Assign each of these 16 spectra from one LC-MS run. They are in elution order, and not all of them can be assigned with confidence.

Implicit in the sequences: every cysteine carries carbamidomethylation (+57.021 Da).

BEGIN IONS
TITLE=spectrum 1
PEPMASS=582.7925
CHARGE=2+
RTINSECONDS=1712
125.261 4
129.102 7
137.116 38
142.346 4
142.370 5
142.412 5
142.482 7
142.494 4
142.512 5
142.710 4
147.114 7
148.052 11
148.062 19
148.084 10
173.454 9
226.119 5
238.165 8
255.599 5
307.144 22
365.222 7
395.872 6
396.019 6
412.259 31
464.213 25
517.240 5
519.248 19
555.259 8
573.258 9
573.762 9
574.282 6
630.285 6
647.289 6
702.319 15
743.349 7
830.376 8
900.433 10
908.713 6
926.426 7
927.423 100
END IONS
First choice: TK[Label:13C(6)15N(2)]PQMQEER[Label:13C(6)15N(4)]
Estimated confidence: unlikely, 30%
Alternative assignments: something else, likely, 70%
Fragment assignments: b2 at 238.17; y7++ at 464.21; parent-NH3++ at 574.28; y5 at 702.32; y6 at 830.38; y7 at 927.42

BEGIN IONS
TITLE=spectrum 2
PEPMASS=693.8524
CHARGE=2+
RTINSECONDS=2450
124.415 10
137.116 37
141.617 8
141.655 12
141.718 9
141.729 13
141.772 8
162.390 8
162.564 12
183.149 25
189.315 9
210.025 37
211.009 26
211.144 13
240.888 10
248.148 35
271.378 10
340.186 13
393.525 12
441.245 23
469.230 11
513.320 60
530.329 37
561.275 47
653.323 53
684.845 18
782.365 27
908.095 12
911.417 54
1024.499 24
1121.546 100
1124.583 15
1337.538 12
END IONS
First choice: EK[Label:13C(6)15N(2)]PLEEPDAQGR[Label:13C(6)15N(4)]
Estimated confidence: confident, 99%
Alternative assignments: nothing close
Matched intensity: 55%
Cleavages seen: 6 of 11
From protein: Death-inducer obliterator 1 (DIDO1, Q9BTC0)
Fragment assignments: internal PL-CO at 183.15; internal PL at 211.14; b2-H2O at 248.15; internal PLE at 340.19; y4 at 441.25; internal PLEE at 469.23; y10++ at 561.28; y6 at 653.32; parent-H2O++ at 684.85; y7 at 782.37; y8 at 911.42; y9 at 1024.50; y10 at 1121.55

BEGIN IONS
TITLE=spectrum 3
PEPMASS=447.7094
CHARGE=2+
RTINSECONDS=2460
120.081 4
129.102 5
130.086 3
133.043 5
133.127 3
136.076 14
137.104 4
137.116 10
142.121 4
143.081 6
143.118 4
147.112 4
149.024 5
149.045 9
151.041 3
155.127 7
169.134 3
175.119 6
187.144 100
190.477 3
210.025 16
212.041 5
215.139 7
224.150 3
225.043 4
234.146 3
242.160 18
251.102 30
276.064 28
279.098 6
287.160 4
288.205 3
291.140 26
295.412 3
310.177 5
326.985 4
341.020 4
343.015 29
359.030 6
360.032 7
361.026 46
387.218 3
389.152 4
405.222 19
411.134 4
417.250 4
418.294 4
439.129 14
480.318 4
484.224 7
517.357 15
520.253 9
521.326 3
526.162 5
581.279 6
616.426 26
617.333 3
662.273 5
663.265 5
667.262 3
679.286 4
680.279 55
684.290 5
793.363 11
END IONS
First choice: TLCDYSK[Label:13C(6)15N(2)]
Estimated confidence: confident, 99%
Alternative assignments: nothing close
Matched intensity: 42%
Cleavages seen: 6 of 6
From protein: Protein arginine N-methyltransferase 5 (PRMT5, O14744)
Fragment assignments: Imm-C(cam) at 133.04; Imm-Y at 136.08; y1-H2O at 137.12; y1 at 155.13; a2 at 187.14; b2 at 215.14; y2-H2O at 224.15; y2 at 242.16; internal LCD at 389.15; y3 at 405.22; internal CDY at 439.13; y4 at 520.25; internal CDYS at 526.16; y5-H2O at 662.27; y5 at 680.28; y6 at 793.36

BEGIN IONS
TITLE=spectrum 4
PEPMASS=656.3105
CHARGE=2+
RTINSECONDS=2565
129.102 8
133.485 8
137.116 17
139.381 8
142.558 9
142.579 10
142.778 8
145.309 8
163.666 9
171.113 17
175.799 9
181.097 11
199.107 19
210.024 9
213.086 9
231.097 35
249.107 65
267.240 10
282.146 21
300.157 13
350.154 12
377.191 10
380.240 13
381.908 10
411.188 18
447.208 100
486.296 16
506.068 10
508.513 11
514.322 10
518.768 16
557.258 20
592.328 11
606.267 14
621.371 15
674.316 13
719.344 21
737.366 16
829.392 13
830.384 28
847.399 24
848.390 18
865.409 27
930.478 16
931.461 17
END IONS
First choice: EEK[Label:13C(6)15N(2)]DNIQPTTE
Estimated confidence: likely, 80%
Alternative assignments: something else, unlikely, 20%
Fragment assignments: internal PT-CO at 171.11; internal PT-H2O at 181.10; internal PT at 199.11; a2 at 231.10; y2 at 249.11; y3 at 350.15; b3-H2O at 377.19; y4 at 447.21; y5-H2O at 557.26; b6-H2O at 719.34; b7-H2O at 847.40; b7-NH3 at 848.39; b7 at 865.41

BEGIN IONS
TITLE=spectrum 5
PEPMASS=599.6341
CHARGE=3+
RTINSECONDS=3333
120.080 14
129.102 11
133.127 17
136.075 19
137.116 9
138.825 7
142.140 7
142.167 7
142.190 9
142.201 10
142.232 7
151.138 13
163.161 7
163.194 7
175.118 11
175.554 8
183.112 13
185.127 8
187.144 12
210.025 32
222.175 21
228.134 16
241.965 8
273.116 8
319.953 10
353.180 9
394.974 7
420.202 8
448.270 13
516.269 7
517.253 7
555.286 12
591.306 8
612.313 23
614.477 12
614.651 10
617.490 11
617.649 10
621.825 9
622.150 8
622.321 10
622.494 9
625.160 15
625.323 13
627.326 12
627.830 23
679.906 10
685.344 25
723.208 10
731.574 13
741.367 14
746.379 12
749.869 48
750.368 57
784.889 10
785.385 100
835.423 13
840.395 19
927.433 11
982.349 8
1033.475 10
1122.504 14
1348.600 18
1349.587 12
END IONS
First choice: GAVAEDGDELR[Label:13C(6)]TEPEAK[Label:2H(4)]
Estimated confidence: probable, 90%
Alternative assignments: nothing close
Matched intensity: 36%
Cleavages seen: 7 of 16
From protein: DNA repair nuclease/redox regulator APEX1 (APEX1, P27695)
Fragment assignments: y1-H2O at 133.13; y1 at 151.14; y2 at 222.18; b3 at 228.13; y4 at 448.27; y11++ at 627.83; y12++ at 685.34; y13++ at 749.87; y13++ 13C at 750.37; y14++ at 785.39

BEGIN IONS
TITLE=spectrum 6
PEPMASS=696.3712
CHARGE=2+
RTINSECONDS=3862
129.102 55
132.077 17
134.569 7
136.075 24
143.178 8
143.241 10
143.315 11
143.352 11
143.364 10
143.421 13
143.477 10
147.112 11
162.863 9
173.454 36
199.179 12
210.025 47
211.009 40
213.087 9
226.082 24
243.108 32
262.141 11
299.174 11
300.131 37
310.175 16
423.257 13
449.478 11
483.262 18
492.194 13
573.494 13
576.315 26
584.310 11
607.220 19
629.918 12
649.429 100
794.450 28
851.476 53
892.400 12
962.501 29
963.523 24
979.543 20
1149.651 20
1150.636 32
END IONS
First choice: NQGLQGPLTAEQK[Label:13C(6)15N(2)]
Estimated confidence: confident, 98%
Alternative assignments: nothing close
Matched intensity: 31%
Cleavages seen: 7 of 12
From protein: Pre-mRNA-splicing factor CWC25 homolog (CWC25, Q9NXE8)
Fragment assignments: b2-NH3 at 226.08; b2 at 243.11; internal QGL at 299.17; b3 at 300.13; y4 at 483.26; y5 at 584.31; y7 at 794.45; y8 at 851.48; b10-H2O at 962.50; y9 at 979.54; y11 at 1149.65

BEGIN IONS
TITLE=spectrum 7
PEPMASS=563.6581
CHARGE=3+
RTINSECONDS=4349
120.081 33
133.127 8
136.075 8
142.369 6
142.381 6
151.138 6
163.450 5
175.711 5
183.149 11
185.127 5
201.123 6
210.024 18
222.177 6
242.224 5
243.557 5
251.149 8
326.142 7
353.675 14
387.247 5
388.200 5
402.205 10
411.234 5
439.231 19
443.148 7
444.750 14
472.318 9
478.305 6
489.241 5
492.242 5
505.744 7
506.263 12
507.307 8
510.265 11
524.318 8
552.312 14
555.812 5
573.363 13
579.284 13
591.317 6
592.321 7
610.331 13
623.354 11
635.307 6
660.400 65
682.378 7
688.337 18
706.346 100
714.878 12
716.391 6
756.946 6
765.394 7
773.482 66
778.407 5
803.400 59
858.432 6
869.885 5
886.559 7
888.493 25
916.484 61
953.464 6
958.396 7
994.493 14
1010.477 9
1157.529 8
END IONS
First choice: AELR[Label:13C(6)]DDPIISTHLAK[Label:2H(4)]
Estimated confidence: confident, 99%
Alternative assignments: nothing close
Matched intensity: 60%
Cleavages seen: 9 of 14
From protein: 26S proteasome non-ATPase regulatory subunit 11 (PSMD11, O00231)
Fragment assignments: y1-H2O at 133.13; y1 at 151.14; internal LA at 185.13; internal IS at 201.12; y2 at 222.18; internal HL at 251.15; b6++ at 353.68; y7++ at 387.25; b7++ at 402.21; internal ISTH at 439.23; y4 at 472.32; internal LR[Label:13C(6)]DD at 506.26; y5 at 573.36; b5 at 591.32; y6 at 660.40; b6-H2O at 688.34; b6 at 706.35; y7 at 773.48; b7 at 803.40; y8 at 886.56; a8 at 888.49; b8 at 916.48

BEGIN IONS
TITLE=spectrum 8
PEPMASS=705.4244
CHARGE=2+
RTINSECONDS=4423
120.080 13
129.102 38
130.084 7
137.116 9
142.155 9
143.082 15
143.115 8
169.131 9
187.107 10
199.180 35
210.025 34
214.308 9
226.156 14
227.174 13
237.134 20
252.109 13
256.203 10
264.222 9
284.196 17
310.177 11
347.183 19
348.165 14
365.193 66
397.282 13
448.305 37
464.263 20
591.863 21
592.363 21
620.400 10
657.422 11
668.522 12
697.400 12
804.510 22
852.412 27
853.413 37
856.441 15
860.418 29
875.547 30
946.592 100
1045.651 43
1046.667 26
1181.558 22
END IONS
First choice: LNHVAAGLVSPSLK[Label:2H(4)]
Estimated confidence: confident, 99%
Alternative assignments: nothing close
Matched intensity: 50%
Cleavages seen: 7 of 13
From protein: Serine/arginine-rich splicing factor 11 (SRSF11, Q05519)
Fragment assignments: internal AA at 143.08; internal VS at 187.11; internal HV at 237.13; internal NH at 252.11; y2 at 264.22; b3-H2O at 347.18; b3-NH3 at 348.17; b3 at 365.19; y4 at 448.31; b4 at 464.26; y12++ at 591.86; y12++ 13C at 592.36; y8 at 804.51; y9 at 875.55; y10 at 946.59; y11 at 1045.65

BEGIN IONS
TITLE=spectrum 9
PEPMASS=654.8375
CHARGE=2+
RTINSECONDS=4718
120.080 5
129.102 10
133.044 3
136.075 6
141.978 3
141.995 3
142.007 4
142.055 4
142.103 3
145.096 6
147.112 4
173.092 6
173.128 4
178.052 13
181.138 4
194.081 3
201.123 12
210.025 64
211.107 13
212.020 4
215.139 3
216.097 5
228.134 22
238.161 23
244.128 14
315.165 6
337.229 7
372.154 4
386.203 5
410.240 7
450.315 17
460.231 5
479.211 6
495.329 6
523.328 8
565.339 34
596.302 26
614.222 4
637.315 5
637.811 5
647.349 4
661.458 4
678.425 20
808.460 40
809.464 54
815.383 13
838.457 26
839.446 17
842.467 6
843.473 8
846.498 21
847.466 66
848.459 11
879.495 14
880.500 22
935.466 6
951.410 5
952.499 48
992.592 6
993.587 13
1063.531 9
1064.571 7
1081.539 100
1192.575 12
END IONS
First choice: VQENCIDLVGR[Label:13C(6)]
Estimated confidence: confident, 99%
Alternative assignments: nothing close
Matched intensity: 41%
Cleavages seen: 9 of 10
From protein: Splicing factor 3B subunit 1 (SF3B1, O75533)
Fragment assignments: Imm-C(cam) at 133.04; y1 at 181.14; b2-NH3 at 211.11; b2 at 228.13; y2 at 238.16; y3 at 337.23; internal QEN at 372.15; y4 at 450.32; y5 at 565.34; y10-H2O++ at 596.30; b5-NH3 at 614.22; y6 at 678.43; y7 at 838.46; y8-NH3 at 935.47; y8 at 952.50; y9-H2O at 1063.53; y9 at 1081.54; y10-NH3 at 1192.58

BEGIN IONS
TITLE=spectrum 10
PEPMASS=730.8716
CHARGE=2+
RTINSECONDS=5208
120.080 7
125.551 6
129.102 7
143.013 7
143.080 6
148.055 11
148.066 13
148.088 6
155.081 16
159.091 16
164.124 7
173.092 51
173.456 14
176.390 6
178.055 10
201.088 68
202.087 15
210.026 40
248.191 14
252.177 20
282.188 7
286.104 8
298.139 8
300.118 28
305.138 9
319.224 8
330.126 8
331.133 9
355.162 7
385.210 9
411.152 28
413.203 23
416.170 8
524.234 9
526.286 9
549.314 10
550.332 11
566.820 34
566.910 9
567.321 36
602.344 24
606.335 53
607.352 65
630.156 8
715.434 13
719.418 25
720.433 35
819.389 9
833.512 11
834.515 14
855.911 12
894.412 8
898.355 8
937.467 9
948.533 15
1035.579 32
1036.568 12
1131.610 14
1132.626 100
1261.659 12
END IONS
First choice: AEEPSDLIGPEAPK[Label:13C(6)15N(2)]
Estimated confidence: likely, 80%
Alternative assignments: something else, unlikely, 20%
Fragment assignments: a2 at 173.09; b2 at 201.09; y2 at 252.18; internal PEA at 298.14; internal PSD at 300.12; b3 at 330.13; internal GPEA at 355.16; internal PSDL at 413.20; internal PSDLI at 526.29; y5 at 549.31; y6 at 606.34; y7 at 719.42; b9-H2O at 894.41; y11 at 1131.61

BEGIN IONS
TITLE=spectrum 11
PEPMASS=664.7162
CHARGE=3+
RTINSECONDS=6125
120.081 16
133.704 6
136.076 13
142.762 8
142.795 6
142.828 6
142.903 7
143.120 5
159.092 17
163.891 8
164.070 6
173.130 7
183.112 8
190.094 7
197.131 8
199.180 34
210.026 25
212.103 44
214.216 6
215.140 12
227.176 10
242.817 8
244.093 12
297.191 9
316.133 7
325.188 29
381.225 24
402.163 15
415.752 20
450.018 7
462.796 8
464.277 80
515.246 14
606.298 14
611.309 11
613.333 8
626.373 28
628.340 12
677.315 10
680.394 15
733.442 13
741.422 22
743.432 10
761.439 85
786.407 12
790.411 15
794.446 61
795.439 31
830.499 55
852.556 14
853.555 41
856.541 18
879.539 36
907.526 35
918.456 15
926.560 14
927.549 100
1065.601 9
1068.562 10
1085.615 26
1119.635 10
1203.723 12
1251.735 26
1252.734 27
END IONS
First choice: ILSAENIPNLPPGGGLAGK[Label:13C(6)15N(2)]R[Label:13C(6)15N(4)]
Estimated confidence: probable, 85%
Alternative assignments: something else, unlikely, 15%
Matched intensity: 44%
Cleavages seen: 6 of 19
From protein: Protein phosphatase 1B (PPM1B, O75688)
Fragment assignments: a2 at 199.18; internal PGG at 212.10; b2 at 227.18; internal NIP at 325.19; internal SAEN at 402.16; y9++ at 415.75; y10++ at 464.28; b6-NH3 at 611.31; y13++ at 626.37; b6 at 628.34; y8 at 733.44; b7 at 741.42; y16-H2O++ at 795.44; y9 at 830.50; y10 at 927.55; b10 at 1065.60; y13 at 1251.74; y13 13C at 1252.73

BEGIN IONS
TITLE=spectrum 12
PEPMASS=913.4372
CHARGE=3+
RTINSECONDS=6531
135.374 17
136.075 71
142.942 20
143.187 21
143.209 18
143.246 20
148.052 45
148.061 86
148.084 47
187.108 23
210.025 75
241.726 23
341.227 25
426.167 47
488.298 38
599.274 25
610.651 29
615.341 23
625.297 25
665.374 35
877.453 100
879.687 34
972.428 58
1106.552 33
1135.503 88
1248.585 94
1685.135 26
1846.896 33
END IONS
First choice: SYIDR[Label:13C(6)]DSEYLLQENEPDGTLDQK[Label:2H(4)]
Estimated confidence: probable, 90%
Alternative assignments: nothing close
Matched intensity: 40%
Cleavages seen: 6 of 22
From protein: ATP-dependent DNA/RNA helicase DHX36 (DHX36, Q9H2U1)
Fragment assignments: Imm-Y at 136.08; y11++ at 625.30; y6 at 665.37; y8 at 877.45; b8 at 972.43; b9 at 1135.50; b10 at 1248.59

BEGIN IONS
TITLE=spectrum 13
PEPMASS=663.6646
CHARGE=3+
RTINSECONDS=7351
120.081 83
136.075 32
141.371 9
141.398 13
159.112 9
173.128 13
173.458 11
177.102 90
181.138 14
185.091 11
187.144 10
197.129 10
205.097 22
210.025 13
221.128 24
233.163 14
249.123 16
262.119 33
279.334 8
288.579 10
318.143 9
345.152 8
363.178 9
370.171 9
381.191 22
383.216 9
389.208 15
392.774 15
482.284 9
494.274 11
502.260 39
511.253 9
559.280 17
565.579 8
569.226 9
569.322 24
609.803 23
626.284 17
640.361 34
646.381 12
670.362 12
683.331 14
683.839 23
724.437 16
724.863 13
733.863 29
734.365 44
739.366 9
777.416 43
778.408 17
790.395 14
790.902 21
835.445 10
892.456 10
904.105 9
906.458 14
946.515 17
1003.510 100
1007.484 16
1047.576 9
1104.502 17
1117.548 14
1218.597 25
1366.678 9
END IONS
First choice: unidentified

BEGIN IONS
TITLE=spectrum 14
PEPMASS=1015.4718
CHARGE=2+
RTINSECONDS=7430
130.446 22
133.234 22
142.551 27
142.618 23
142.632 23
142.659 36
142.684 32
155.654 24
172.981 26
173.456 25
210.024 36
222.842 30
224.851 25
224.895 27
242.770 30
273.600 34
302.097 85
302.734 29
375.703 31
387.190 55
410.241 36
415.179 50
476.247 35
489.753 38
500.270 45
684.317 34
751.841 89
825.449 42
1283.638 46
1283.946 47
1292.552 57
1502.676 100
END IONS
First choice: ADDLLPLGDQTQDGDFGSR[Label:13C(6)15N(4)]
Estimated confidence: probable, 85%
Alternative assignments: something else, unlikely, 15%
Matched intensity: 33%
Cleavages seen: 5 of 18
From protein: U4/U6.U5 tri-snRNP-associated protein 1 (SART1, O43290)
Fragment assignments: b3 at 302.10; b4 at 415.18; y4 at 476.25; y14++ at 751.84; y12 at 1292.55; y14 at 1502.68

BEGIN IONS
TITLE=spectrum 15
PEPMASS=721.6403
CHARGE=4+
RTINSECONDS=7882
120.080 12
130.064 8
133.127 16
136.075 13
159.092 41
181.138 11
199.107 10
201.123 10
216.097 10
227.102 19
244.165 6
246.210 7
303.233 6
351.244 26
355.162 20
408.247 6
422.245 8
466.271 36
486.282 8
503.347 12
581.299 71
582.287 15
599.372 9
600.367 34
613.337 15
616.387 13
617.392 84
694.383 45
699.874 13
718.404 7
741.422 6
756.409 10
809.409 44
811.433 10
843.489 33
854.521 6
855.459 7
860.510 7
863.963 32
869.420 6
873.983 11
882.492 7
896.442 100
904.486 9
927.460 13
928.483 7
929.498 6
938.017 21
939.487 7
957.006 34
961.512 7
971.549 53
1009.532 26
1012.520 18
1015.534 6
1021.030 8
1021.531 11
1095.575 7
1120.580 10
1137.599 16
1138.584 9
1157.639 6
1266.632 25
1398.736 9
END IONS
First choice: K[Label:2H(4)]GISLNPEQWSQLK[Label:2H(4)]EQISDIDDAVR[Label:13C(6)]
Estimated confidence: confident, 99%
Alternative assignments: nothing close
Matched intensity: 83%
Cleavages seen: 18 of 24
From protein: Activated RNA polymerase II transcriptional coactivator p15 (SUB1, P53999)
Fragment assignments: Imm-W at 159.09; y1 at 181.14; internal PE-CO at 199.11; internal IS at 201.12; internal SQ at 216.10; internal PE at 227.10; internal LK[Label:2H(4)] at 246.21; b3 at 303.23; y3 at 351.24; internal PEQ at 355.16; b8++ at 422.25; y4 at 466.27; b9++ at 486.28; b5 at 503.35; y5 at 581.30; b6-H2O at 599.37; b6-NH3 at 600.37; b6 at 617.39; y6 at 694.38; y12++ at 699.87; y13++ at 756.41; y7 at 809.41; y14-H2O++ at 811.43; b8 at 843.49; y15-NH3++ at 855.46; y15++ at 863.96; b15++ at 873.98; y8 at 896.44; b16-NH3++ at 929.50; b16++ at 938.02; y16++ at 957.01; b9 at 971.55; y9 at 1009.53; y17-NH3++ at 1012.52; y17++ at 1021.03; y17++ 13C at 1021.53; b19++ at 1095.58; y10-NH3 at 1120.58; y10 at 1137.60; b10 at 1157.64; y11 at 1266.63; y12 at 1398.74

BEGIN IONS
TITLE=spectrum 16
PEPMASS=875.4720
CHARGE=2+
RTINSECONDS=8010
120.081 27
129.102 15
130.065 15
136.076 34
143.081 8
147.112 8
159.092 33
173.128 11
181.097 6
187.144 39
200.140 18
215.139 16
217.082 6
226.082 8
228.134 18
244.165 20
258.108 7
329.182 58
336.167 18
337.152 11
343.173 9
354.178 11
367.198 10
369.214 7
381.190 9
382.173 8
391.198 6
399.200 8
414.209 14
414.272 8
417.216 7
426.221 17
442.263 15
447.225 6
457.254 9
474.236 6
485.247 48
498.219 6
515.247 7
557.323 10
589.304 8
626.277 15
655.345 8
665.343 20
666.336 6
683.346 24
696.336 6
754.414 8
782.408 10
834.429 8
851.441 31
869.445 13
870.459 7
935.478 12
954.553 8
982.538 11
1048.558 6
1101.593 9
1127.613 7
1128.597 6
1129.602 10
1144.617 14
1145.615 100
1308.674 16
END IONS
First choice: TINLYPLTNYTFGTK[Label:2H(4)]
Estimated confidence: confident, 99%
Alternative assignments: nothing close
Matched intensity: 38%
Cleavages seen: 8 of 14
From protein: Cleavage and polyadenylation specificity factor subunit 5 (NUDT21, O43809)
Fragment assignments: Imm-F at 120.08; Imm-Y at 136.08; a2 at 187.14; b2 at 215.14; b3 at 329.18; internal NLY at 391.20; a4 at 414.27; b4 at 442.26; y5 at 557.32; y7 at 834.43; y8 at 935.48; y9 at 1048.56; y10-H2O at 1127.61; y10-NH3 at 1128.60; y10 at 1145.62; y11 at 1308.67

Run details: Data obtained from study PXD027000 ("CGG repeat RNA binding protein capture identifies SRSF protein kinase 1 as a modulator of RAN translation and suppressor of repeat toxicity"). Sample origin: Homo sapiens. The study captures proteins bound to CGG repeat RNA inside cells to find regulators of repeat-associated non-AUG (RAN) translation in FXTAS. HEK293T cells were SILAC-labelled, with light cells expressing a PP7-tagged AUG-nLuc control RNA, medium cells a CGG100 repeat RNA and heavy cells a GGGGCC70 repeat RNA. Tagged RNAs were pulled down via FLAG-tagged PP7 coat protein under basal conditions or after thapsigargin-induced stress, in two independent experiments. The sample: strain: HEK293T; material: cells; extract: FLAG pull-down of PP7-tagged RNA. The sample was digested using trypsin. Acquisition: HCD on Orbitrap Fusion.